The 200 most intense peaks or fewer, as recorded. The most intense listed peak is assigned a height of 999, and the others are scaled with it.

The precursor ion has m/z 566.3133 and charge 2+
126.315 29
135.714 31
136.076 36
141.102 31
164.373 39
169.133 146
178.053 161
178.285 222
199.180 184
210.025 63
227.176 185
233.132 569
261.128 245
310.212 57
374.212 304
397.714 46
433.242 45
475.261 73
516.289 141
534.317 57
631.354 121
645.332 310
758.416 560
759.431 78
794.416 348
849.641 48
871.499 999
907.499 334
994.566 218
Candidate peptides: {"M[Oxidation]ILLEINNR": "99%"}
PTMs: oxidation on M1 | Mass error: +0.2 ppm | Share of listed intensity explained: 64% | Bond coverage: 4 of 8 | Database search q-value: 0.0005 | Protein: Actin-related protein 2/3 complex subunit 2 (Arpc2, Q9VIM5) | Position in protein: 1-9
Fragment ions: 871.499 is y7 | 233.132 is a2 | 758.416 is y6 | 645.332 is y5 | 374.212 is b3 | 261.128 is b2 | 227.176 is int(IL) | 199.180 is int(IL-CO) | 516.289 is y4 | 534.317 is precursor-CH4SO++ | 310.212 is b3-CH4SO

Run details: Taxonomy: Drosophila melanogaster. Experimental condition: strain: S2 cell line; material: cells; extract: anti-HA immunoprecipitate, in-gel digest. Proteolysis was carried out with trypsin. The measurements were made on Orbitrap Fusion Lumos. Fragment m/z values are singly charged equivalents where a charge could be assigned, and as recorded otherwise.